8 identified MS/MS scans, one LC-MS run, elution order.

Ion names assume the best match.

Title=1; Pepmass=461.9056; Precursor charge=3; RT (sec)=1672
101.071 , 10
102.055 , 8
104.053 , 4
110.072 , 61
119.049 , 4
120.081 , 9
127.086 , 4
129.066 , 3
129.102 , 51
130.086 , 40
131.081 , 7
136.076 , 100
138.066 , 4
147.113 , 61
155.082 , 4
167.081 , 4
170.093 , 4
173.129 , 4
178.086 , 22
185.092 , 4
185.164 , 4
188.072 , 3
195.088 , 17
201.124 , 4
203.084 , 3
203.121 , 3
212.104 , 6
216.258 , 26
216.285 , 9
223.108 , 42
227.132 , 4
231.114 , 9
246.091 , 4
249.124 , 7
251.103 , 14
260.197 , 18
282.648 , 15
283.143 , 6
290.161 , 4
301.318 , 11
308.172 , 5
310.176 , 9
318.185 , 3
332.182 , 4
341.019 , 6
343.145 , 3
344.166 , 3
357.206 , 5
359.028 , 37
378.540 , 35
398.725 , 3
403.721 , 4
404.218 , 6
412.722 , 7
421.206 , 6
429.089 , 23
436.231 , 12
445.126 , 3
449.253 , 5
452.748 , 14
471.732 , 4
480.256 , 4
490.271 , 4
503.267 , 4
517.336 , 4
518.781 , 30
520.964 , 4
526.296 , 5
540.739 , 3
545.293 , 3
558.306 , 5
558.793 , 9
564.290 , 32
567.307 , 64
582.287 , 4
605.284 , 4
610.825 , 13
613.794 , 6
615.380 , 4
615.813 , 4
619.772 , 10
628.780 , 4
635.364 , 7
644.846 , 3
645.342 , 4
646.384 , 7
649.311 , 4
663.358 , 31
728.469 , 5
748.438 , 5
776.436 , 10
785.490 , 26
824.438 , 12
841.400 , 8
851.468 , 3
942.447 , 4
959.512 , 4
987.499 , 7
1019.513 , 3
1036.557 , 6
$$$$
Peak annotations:
y1: 147.11
y2: 310.18
y5: 582.29
y7: 851.47
y8^2: 490.27
y9: 1036.56
y9^2: 518.78
y10^2: 567.31
y10^3: 378.54
y11^2: 610.83
b2: 251.10
y1-18: 129.10
y1-17: 130.09
y3-17: 421.21
y10-18^2: 558.31
y10-17^2: 558.79
a2: 223.11
imm. Q: 101.07
imm. Y: 136.08
Interpretation: YSPGQLRGSQYK (confidence 99%)
Calculated monoisotopic mass: 1382.6943 Da
Precursor error: +0.5 ppm
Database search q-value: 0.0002
Protein's organism: Mus musculus
Likely co-fragmented peptide: HGIQQVLK, charge 2, m/z 461.78; its peaks: b2 195.09, y2 260.20, b3 308.17, b4 436.23, b5 564.29, y5 615.38, b6 663.36, y6 728.47, y7 785.49

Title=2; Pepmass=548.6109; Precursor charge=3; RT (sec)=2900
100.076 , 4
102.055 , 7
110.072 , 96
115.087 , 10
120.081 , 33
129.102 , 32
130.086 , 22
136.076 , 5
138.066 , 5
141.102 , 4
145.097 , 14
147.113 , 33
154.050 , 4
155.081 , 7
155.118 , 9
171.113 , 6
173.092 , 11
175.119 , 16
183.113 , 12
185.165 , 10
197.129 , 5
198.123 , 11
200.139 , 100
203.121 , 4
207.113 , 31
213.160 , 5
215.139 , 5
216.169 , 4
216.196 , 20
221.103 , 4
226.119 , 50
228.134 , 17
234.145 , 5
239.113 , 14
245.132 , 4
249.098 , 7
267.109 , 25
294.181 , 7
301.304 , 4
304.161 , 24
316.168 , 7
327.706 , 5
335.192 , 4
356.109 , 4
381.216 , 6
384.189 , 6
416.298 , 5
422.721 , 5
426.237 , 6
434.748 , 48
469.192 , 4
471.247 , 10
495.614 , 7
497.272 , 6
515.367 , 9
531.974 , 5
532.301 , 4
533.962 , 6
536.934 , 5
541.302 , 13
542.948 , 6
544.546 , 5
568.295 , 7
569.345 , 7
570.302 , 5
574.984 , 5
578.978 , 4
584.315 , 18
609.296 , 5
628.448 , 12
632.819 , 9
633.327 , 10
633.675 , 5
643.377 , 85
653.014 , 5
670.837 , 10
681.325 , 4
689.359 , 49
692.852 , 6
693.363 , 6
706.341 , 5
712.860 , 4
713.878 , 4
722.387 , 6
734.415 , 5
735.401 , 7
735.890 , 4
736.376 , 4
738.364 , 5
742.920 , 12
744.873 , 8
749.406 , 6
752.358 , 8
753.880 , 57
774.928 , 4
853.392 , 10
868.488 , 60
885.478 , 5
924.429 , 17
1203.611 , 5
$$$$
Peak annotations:
y1: 175.12
y2: 304.16
y5: 681.33
y6: 752.36
y9^2: 568.30
y10^2: 632.82
y11^2: 689.36
y12^2: 753.88
b2: 267.11
b11^2: 670.84
y12-18^2: 744.87
b2-18: 249.10
a2: 239.11
imm. E: 102.06
imm. H: 110.07
imm. F: 120.08
Interpretation: HEIENLRAFTEER (confidence 99%)
Calculated monoisotopic mass: 1642.8063 Da
Precursor error: +2.8 ppm
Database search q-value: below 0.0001
Protein's organism: Mus musculus
Likely co-fragmented peptide: ATADDELSFK, charge 2, m/z 548.76; its peaks: y1 147.11, b2 173.09, y2 294.18, y3 381.22, y6 738.36, y7 853.39, y8 924.43

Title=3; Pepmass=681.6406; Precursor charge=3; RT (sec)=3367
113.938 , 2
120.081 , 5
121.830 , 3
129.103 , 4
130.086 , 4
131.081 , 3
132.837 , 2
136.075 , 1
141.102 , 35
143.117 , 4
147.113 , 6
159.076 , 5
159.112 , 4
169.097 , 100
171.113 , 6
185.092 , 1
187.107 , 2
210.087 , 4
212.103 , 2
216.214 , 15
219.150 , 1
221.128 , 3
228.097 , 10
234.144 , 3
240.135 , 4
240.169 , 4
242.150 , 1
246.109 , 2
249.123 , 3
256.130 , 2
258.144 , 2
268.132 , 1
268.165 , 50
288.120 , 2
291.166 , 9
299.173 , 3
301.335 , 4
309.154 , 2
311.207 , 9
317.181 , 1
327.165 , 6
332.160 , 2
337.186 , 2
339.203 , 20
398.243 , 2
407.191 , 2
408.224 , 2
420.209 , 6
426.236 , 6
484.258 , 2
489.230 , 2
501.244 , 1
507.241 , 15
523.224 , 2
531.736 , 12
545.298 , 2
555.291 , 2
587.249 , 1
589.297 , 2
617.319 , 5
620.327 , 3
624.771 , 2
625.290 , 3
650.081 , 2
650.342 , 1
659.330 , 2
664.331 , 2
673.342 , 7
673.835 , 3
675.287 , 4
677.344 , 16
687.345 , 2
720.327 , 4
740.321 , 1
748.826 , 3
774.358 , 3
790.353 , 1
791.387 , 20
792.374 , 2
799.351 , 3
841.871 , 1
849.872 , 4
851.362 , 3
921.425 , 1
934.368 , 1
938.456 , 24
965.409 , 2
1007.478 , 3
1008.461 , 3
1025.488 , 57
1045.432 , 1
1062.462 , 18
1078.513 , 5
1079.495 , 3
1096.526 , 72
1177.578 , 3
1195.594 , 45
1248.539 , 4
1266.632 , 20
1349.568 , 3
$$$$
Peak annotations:
y1: 147.11
y2^2: 131.08
y5: 617.32
y6: 720.33
y7: 851.36
y8: 965.41
y9: 1062.46
y9^2: 531.74
y11: 1248.54
y11^2: 624.77
y12: 1349.57
y12^2: 675.29
y13^2: 748.83
y14^2: 799.35
y15^2: 849.87
b2: 159.08
b3: 246.11
b11: 1078.51
y1-18: 129.10
y1-17: 130.09
y9-17: 1045.43
y9-17^2: 523.22
y10-18^2: 587.25
b3-18: 228.10
b4-18: 327.17
imm. F: 120.08
Interpretation: ASSVTTFTGEPNMCPRCNK (confidence 99%)
Calculated monoisotopic mass: 2041.9020 Da
Precursor error: -1.0 ppm
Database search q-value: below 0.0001
Protein's organism: Mus musculus

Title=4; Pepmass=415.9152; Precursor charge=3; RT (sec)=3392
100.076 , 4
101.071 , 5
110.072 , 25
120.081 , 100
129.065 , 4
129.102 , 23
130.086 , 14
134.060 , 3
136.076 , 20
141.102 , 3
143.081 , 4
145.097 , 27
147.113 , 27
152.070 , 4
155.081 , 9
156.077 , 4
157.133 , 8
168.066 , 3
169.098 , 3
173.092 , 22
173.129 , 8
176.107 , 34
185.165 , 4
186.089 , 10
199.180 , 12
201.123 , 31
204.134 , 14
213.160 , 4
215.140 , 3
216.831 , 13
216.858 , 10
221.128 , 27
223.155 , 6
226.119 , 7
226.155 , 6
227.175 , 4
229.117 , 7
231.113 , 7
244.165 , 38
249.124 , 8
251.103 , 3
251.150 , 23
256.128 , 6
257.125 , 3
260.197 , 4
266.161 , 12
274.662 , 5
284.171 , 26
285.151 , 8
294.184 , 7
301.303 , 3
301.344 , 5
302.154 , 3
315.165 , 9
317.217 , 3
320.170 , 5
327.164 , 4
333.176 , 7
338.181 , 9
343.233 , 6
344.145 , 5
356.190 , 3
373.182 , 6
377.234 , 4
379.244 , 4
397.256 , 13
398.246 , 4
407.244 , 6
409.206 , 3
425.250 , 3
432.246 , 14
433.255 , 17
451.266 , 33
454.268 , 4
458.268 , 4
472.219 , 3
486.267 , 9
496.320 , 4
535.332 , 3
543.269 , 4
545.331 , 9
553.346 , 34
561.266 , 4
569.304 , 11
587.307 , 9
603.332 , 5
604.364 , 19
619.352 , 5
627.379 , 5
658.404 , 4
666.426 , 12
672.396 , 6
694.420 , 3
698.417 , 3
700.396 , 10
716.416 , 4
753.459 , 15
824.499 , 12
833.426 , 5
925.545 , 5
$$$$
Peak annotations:
y1: 147.11
y2: 244.17
y3: 343.23
y6: 627.38
y7: 698.42
b2: 251.15
b3: 338.18
b4: 451.27
b5^2: 274.66
b6: 619.35
y1-18: 129.10
y1-17: 130.09
y2-18: 226.16
b3-18: 320.17
b4-18: 433.26
a2: 223.16
int(PAG): 226.12
int(AGQ): 257.13
int(AGQV): 356.19
imm. Q: 101.07
imm. H: 110.07
Interpretation: HLSLPAGQVVPK (confidence 99%)
Calculated monoisotopic mass: 1244.7241 Da
Precursor error: -0.3 ppm
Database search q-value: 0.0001
Protein's organism: Mus musculus
Likely co-fragmented peptide: FTATASLGVIHK, charge 3, m/z 415.57; its peaks: b2 249.12, y2 284.17, y3 397.26, y4 496.32, y5 553.35, y6 666.43, y7 753.46, y8 824.50, y9 925.55

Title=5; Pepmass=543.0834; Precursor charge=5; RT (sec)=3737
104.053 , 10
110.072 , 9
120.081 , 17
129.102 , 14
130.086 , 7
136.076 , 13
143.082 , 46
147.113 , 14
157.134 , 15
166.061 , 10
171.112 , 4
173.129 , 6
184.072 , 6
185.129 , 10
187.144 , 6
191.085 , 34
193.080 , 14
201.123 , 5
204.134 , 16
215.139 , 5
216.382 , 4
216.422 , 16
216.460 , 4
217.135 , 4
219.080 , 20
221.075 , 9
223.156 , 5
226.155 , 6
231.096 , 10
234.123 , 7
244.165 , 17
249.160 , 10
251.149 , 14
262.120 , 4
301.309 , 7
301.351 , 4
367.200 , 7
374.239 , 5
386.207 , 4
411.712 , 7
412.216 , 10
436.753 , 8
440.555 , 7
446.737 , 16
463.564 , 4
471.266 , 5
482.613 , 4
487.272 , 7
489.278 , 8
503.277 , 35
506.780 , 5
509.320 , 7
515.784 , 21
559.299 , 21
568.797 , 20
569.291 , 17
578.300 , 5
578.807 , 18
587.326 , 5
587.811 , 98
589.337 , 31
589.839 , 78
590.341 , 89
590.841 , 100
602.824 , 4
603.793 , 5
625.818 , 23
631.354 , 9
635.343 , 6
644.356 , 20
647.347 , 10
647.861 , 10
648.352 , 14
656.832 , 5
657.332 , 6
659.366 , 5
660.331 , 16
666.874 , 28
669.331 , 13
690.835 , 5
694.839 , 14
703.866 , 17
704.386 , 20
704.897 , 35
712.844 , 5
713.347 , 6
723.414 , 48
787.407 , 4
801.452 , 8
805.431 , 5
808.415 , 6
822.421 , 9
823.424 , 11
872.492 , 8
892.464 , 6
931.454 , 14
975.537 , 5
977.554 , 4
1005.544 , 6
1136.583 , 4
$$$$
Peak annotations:
y1: 147.11
y2: 244.17
y7: 801.45
y8: 872.49
y8^2: 436.75
y9^2: 487.27
y10^2: 515.78
y11^2: 559.30
y12^2: 587.81
y13^2: 644.36
b2: 251.15
b7: 892.46
b7^2: 446.74
b8: 1005.54
b8^2: 503.28
b9: 1136.58
b9^2: 568.80
b10^2: 625.82
b11^2: 669.33
b12^2: 712.84
b23^3: 823.42
y1-18: 129.10
y1-17: 130.09
y2-18: 226.16
y10-18^2: 506.78
y12-18^2: 578.81
y13-18^2: 635.34
b11-18^2: 660.33
a2: 223.16
a8: 977.55
int(LRSN): 471.27
imm. M: 104.05
imm. H: 110.07
b12^2 isotope: 713.35
Interpretation: IHDLREQLMNSSLGSGTASLRSNPK (confidence 99%)
Calculated monoisotopic mass: 2710.3821 Da
Precursor error: -0.5 ppm
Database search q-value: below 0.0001
Protein's organism: Mus musculus

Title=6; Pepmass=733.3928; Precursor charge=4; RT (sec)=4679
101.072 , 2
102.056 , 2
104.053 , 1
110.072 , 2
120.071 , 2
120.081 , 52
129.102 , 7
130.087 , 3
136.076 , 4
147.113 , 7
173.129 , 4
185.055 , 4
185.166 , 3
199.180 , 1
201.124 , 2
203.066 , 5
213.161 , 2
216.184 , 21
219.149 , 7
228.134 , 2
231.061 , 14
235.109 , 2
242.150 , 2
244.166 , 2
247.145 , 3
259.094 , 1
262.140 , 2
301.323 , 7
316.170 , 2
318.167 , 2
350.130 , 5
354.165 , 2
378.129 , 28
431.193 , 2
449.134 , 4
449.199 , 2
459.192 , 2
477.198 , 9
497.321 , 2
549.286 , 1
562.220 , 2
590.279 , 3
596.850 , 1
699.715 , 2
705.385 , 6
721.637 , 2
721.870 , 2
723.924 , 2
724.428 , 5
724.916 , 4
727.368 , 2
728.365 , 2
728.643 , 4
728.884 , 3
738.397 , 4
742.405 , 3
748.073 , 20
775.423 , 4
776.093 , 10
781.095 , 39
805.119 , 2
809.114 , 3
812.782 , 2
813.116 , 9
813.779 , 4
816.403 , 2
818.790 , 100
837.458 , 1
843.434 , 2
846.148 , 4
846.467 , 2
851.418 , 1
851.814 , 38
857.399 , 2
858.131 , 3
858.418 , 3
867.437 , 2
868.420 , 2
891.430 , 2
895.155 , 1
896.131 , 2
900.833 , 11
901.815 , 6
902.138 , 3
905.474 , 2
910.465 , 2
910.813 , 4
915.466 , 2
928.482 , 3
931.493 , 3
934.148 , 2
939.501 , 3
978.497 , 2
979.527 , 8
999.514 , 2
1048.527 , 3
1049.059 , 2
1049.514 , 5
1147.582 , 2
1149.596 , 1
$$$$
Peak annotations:
y1: 147.11
y18^2: 979.53
y19^3: 705.39
y20^3: 748.07
y21^3: 781.10
y22^3: 818.79
y23^3: 851.81
y24^3: 900.83
b2: 231.06
b3: 378.13
b4: 477.20
b5: 590.28
y1-18: 129.10
y1-17: 130.09
y19-17^2: 1049.06
a2: 203.07
a3: 350.13
a4: 449.20
precursor-18^4: 728.88
int(LS-28): 173.13
int(VL-28): 185.17
int(LS): 201.12
int(VL): 213.16
int(FV-28): 219.15
int(VQ): 228.13
int(FV): 247.15
int(LVQR): 497.32
imm. Q: 101.07
imm. E: 102.06
imm. F: 120.08
imm. Y: 136.08
Interpretation: DDFVLVQRPGPGLSQEAVRRYGELTK (confidence 90%)
Calculated monoisotopic mass: 2929.5410 Da
Precursor error: +0.4 ppm
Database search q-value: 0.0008
Protein's organism: Mus musculus

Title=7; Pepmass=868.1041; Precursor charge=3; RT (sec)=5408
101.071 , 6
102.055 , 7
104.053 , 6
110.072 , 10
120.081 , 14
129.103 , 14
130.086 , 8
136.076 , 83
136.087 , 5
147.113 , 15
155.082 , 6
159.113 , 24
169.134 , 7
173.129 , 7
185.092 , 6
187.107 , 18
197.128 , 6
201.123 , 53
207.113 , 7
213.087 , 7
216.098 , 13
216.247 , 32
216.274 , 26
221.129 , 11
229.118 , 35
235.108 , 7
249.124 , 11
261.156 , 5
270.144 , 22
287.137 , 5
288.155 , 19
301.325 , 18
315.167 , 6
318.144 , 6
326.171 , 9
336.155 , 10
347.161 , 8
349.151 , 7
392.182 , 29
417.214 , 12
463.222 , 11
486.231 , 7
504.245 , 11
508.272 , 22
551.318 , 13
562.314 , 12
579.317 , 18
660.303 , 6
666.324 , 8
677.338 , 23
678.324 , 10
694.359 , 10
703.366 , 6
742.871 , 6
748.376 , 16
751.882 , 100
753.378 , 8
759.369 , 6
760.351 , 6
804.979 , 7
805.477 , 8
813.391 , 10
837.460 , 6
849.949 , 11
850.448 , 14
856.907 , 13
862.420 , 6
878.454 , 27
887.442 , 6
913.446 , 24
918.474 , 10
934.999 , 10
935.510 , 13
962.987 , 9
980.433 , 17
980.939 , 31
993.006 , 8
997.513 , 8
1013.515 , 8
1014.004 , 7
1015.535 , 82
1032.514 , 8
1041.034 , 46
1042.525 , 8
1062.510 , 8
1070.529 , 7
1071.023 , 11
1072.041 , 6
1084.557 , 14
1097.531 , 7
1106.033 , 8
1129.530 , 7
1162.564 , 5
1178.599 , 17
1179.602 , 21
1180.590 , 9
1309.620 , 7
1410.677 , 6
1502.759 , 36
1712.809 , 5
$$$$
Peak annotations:
y1: 147.11
y7: 837.46
y11: 1179.60
y13^2: 703.37
y14: 1502.76
y14^2: 751.88
y16^2: 849.95
y17^2: 878.45
y18^2: 935.00
y20^2: 1041.03
y21^2: 1084.56
b2: 187.11
b3: 288.16
y1-18: 129.10
y1-17: 130.09
y13-18^2: 694.36
y14-18^2: 742.87
y20-17^2: 1032.51
b3-18: 270.14
b4-18: 417.21
b5-18: 504.25
a2: 159.11
int(TFS-18): 318.14
int(PDL): 326.17
int(TFS): 336.16
int(PDLGPV): 579.32
imm. E: 102.06
imm. F: 120.08
imm. Y: 136.08
y16^2 isotope: 850.45
Interpretation: SVTFSPDLGPVPPEGLGDYNRAVSK (confidence 90%)
Calculated monoisotopic mass: 2601.3075 Da
Precursor error: -6.5 ppm
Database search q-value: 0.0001
Protein's organism: Mus musculus

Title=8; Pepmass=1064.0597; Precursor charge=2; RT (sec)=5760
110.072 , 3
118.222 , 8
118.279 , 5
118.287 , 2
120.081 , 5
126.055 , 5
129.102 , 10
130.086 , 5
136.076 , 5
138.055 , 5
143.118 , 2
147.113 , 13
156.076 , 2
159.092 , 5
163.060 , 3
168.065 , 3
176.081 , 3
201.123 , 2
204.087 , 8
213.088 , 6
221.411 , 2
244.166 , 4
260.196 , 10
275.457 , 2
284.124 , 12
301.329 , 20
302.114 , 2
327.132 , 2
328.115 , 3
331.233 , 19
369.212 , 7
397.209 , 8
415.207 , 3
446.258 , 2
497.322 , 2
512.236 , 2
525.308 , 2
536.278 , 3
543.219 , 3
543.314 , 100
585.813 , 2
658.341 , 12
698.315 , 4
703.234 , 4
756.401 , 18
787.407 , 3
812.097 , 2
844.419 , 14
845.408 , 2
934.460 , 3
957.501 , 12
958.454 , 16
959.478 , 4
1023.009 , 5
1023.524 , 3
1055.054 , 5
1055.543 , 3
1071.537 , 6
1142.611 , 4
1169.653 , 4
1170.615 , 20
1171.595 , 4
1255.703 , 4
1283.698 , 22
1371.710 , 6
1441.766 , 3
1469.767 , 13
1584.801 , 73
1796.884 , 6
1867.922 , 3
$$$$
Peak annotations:
y1: 147.11
y2: 260.20
y3: 331.23
y4: 446.26
y5: 543.31
y6: 658.34
y7: 844.42
y8: 957.50
y10: 1169.65
y12: 1371.71
b5: 497.32
b8: 756.40
b10: 958.45
b11: 1071.54
b11^2: 536.28
b12: 1170.62
b12^2: 585.81
b13: 1283.70
b14: 1469.77
b15: 1584.80
b17: 1796.88
b18: 1867.92
b18^2: 934.46
y1-18: 129.10
y1-17: 130.09
y5-18: 525.31
a12: 1142.61
a13: 1255.70
precursor-18^2: 1055.05
precursor-17^2: 1055.54
int(DP): 213.09
int(PDA): 284.12
int(WD): 302.11
int(DPD): 328.12
int(PDAL): 397.21
imm. W: 159.09
Interpretation: GRIAVGSDSDLVIWDPDALK (confidence 99%)
Calculated monoisotopic mass: 2126.1008 Da
Precursor error: +1.9 ppm
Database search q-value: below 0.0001
Protein's organism: Mus musculus

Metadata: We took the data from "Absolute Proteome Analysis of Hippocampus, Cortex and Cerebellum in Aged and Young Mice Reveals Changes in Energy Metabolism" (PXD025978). Sample source (organism): Mus musculus. The sample: strain: C57BL/10J; extract: SDS lysate, MED FASP LysC and trypsin digest. Peptides were produced with trypsin as the protease. MS/MS on Q Exactive HF, fragmentation by HCD.